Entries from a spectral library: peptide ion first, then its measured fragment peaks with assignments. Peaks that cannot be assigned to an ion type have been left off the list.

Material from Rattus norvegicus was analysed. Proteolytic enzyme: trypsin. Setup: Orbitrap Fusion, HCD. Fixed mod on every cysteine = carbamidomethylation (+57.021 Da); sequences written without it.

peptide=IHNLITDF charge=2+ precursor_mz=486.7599
110.071;146 Imm-H,120.081;994 Imm-F,166.086;999 y1,189.086;114 internal TD-CO,217.081;402 internal TD,228.135;142 internal NL,251.150;480 b2,252.111;105 internal HN,263.103;91 y2-H2O,281.113;400 y2,
341.220;88 internal NLI,347.181;54 b3-H2O,365.192;499 b3,382.159;79 y3,450.281;117 a4,478.277;919 b4,563.364;70 a5,591.362;287 b5,674.402;66 b6-H2O,692.411;67 b6,
807.441;176 b7
Estimated confidence: confident, 99%

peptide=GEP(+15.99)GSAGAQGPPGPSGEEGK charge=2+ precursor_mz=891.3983
129.102;20 y1-H2O,147.113;18 y1,159.076;31 a2,171.076;24 internal P(+15.99)G,187.071;31 b2,204.134;64 y2,240.099;17 internal P(+15.99)GS-H2O,258.108;54 internal P(+15.99)GS,315.168;19 y3-H2O,329.145;53 internal P(+15.99)GSA,
333.177;44 y3,386.167;24 internal P(+15.99)GSAG,444.170;34 b5,457.205;45 internal P(+15.99)GSAGA,497.199;40 b6-H2O,515.211;48 b6,519.243;35 y5,554.219;18 b7-H2O,572.231;23 b7,606.271;19 y6,
625.256;31 b8-H2O,643.269;68 b8,703.326;78 y7,753.321;24 b9-H2O,760.347;57 y8,771.326;81 b9,789.364;80 y18-H2O++,789.860;129 y18-NH3++,798.367;999 y18++,810.337;17 b10-H2O,
828.346;70 b10,857.398;127 y9,882.395;39 precursor-H2O++,936.441;20 y10-H2O,954.452;357 y10,993.454;20 y11-H2O,1011.473;405 y11,1121.516;23 y12-H2O,1122.506;104 y12-NH3,1139.536;83 y12,
1210.567;66 y13,1263.558;25 b15,1267.590;206 y14,1338.628;86 y15,1425.659;21 y16,1482.678;23 y17,1595.726;37 y18
Estimated confidence: probable, 90%